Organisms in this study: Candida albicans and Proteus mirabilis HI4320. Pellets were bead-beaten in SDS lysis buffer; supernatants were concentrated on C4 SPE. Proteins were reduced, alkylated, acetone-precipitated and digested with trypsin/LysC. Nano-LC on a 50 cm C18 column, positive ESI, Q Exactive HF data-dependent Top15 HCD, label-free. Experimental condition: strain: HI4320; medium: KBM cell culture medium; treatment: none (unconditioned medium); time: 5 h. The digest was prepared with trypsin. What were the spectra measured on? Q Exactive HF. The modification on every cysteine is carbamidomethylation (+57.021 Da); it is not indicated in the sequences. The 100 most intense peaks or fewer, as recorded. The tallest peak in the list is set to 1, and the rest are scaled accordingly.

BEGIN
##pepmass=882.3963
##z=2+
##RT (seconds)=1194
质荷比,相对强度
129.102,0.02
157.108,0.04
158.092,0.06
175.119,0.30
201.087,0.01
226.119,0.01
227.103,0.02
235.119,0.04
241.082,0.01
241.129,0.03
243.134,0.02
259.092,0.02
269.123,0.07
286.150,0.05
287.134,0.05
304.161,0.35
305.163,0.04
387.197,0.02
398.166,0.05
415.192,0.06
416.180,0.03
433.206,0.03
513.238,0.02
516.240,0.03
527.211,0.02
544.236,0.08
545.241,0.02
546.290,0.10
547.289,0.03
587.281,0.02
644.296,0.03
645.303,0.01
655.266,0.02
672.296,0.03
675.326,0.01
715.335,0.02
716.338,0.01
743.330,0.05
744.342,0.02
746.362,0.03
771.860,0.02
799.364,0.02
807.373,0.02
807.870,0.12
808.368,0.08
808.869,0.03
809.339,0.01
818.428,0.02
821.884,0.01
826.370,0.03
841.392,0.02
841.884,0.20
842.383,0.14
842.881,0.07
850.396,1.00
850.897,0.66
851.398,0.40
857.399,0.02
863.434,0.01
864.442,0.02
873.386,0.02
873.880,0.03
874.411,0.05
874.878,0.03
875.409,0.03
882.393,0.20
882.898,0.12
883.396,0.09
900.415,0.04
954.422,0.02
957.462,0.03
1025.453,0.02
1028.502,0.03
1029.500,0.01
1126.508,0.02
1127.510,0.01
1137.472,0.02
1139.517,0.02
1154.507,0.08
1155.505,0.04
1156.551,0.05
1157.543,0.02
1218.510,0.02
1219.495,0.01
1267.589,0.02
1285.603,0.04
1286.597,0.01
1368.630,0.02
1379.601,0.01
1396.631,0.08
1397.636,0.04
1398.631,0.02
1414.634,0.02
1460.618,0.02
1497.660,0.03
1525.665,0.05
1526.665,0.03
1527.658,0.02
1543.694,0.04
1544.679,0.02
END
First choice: REEEQAM[Oxidation]QAEIEER (confidence 99%)
Chemical formula: C69H114N22O30S; Calculated mass: 1762.7792 Da; Mass error: -0.6 ppm; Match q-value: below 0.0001; Protein's organism: Proteus mirabilis
Identified fragments:
m/z 850.396: parent-CH4SO²⁺
m/z 850.897: parent-CH4SO²⁺ M+1
m/z 851.398: parent-CH4SO²⁺ M+2
m/z 304.161: y2
m/z 175.119: y1
m/z 882.393: parent²⁺
m/z 882.898: parent²⁺ M+1
m/z 546.290: y4
m/z 883.396: parent²⁺ M+2
m/z 544.236: b4
m/z 1154.507: b10-CH4SO
m/z 1396.631: b12-CH4SO
m/z 269.123: b2-NH3
m/z 415.192: b3
m/z 158.092: y1-NH3
m/z 874.411: y7
m/z 743.330: b6
m/z 1525.665: b13-CH4SO
m/z 398.166: b3-NH3
m/z 286.150: b2
m/z 287.134: y2-NH3
m/z 1156.551: y10-CH4SO
m/z 1155.505: b10-CH4SO M+1
m/z 157.108: y1-H2O
m/z 305.163: y2 M+1
m/z 1285.603: y11-CH4SO
m/z 1397.636: b12-CH4SO M+1
m/z 672.296: b5
m/z 516.240: a4
m/z 644.296: a5
m/z 957.462: y8-CH4SO
m/z 875.409: y7 M+1
m/z 746.362: y6
m/z 547.289: y4 M+1
m/z 1526.665: b13-CH4SO M+1
m/z 873.880: parent-NH3²⁺
m/z 1028.502: y9-CH4SO
m/z 433.206: y3
m/z 416.180: y3-NH3
m/z 826.370: b7-CH4SO
m/z 1218.510: b10
m/z 954.422: b8-CH4SO
m/z 1267.589: b11-CH4SO
m/z 545.241: b4 M+1
m/z 1398.631: b12-CH4SO M+2
m/z 715.335: a6
m/z 527.211: b4-NH3
m/z 655.266: b5-NH3
m/z 873.386: parent-H2O²⁺
m/z 387.197: a3
m/z 1460.618: b12
m/z 1414.634: y12-CH4SO
m/z 1527.658: b13-CH4SO M+2
m/z 857.399: y7-NH3
m/z 675.326: y5
m/z 716.338: a6 M+1
m/z 1286.597: y11-CH4SO M+1
m/z 645.303: a5 M+1
m/z 1029.500: y9-CH4SO M+1